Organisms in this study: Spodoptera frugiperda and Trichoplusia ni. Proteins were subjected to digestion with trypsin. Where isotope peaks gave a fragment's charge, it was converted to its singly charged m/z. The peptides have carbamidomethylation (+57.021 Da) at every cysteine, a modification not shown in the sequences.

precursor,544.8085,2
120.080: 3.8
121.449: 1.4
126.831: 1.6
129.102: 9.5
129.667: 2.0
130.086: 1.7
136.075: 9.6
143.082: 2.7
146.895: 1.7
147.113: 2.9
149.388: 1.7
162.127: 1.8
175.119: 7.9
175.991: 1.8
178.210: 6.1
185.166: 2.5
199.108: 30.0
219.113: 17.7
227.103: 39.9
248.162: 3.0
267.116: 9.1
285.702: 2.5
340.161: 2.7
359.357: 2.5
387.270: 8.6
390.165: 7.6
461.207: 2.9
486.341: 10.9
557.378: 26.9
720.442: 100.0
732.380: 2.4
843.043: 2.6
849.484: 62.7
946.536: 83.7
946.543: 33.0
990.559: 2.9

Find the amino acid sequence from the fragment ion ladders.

The precursor, m/z 544.8085 with charge state 2+, has neutral mass 1087.602 Da.

y ions, from the C-terminus, starting at water plus a proton (19.018):
y1 175.119: +156.101 = R
y3 387.270: +212.151 = a gap (could be L/I + V, in either order)
y4 486.341: +99.071 = V
y5 557.378: +71.037 = A
y6 720.442: +163.064 = Y
y7 849.484: +129.042 = E
y8 946.536: +97.052 = P
The last y ion falls 142.07 short of MH+, which corresponds to a gap consistent with A + A

So far the sequence reads [142.07 Da]PEYAV[212.151 Da]R, with masses in place of the unread parts.

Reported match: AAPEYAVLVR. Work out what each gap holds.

AA weighs 142.074, for the gap of 142.07.
LV weighs 212.152, for the gap of 212.151.
The peptide's calculated mass is 1087.603 Da.

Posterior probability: 0.99
Peak labels: 136.075 = immonium Y; 143.082 = b2; 175.119 = y1; 199.108 = int. PE-CO; 227.103 = int. PE; 387.270 = y3; 390.165 = int. PEY; 461.207 = int. APEY; 486.341 = y4; 557.378 = y5; 720.442 = y6; 849.484 = y7; 946.536 = y8